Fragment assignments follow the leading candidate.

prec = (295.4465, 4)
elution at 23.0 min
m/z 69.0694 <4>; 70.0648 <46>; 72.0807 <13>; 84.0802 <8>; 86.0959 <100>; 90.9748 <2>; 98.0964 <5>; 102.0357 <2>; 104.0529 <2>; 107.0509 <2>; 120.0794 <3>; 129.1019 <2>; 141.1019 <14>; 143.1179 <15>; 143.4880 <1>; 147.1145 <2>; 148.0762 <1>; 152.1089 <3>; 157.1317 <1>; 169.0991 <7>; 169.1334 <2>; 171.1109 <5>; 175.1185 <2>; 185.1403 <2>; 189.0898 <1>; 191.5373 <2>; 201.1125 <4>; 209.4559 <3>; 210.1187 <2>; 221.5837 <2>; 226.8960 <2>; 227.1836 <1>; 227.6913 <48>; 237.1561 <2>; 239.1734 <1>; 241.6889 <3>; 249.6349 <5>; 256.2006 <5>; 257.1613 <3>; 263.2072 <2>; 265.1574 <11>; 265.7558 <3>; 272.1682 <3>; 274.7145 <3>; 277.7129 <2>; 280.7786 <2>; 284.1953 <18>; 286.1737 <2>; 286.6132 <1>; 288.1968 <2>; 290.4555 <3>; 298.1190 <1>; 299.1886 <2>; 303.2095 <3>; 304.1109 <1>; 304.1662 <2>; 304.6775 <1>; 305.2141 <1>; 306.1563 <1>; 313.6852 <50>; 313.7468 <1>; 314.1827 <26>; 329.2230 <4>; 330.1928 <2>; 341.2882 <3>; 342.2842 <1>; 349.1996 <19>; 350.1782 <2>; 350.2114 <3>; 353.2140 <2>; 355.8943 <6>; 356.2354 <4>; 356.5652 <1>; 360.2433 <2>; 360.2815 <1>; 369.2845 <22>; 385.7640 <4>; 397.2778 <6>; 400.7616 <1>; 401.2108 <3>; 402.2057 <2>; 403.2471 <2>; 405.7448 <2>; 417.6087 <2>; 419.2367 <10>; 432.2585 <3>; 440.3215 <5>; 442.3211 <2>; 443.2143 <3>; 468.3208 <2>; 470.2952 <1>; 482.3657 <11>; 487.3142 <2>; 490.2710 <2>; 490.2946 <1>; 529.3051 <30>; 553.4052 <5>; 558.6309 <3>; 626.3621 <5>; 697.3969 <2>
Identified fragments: [(86.10, "L/I immonium"), (313.69, "y5^2"), (70.06, "P immonium"), (529.31, "y4"), (369.28, "b3"), (349.20, "y6^2"), (265.16, "y4^2"), (482.37, "b4"), (84.08, "K-17 immonium"), (355.89, "y9^3"), (626.36, "y5"), (440.32, "internal K[+14.0157]IIA"), (256.20, "b2"), (553.41, "b5"), (209.46, "y5^3"), (432.26, "y3"), (241.69, "b4^2"), (341.29, "a3"), (303.21, "y2"), (152.11, "y2^2"), (129.10, "y1-18"), (405.74, "y7^2"), (697.40, "y6"), (147.11, "y1"), (239.17, "b2-17"), (304.68, "y5-18^2")]
Possible sequences: {"IK[+14.0157]IIAPPERK": 0.90}
Calculated mass: 1177.7547 Da; Bonds covered: 9 of 9; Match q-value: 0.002; Neutral mass: 1177.757 Da; Order not fixed by the main ion series: none

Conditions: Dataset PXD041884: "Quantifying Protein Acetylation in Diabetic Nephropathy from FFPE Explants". Organism: Homo sapiens. The sample: material: kidney explant tissue (formalin-fixed paraffin-embedded); clinical group: diabetic kidney disease. The protease here was trypsin. Instrument: 6550 iFunnel Q-TOF LC/MS (fragmentation by CID).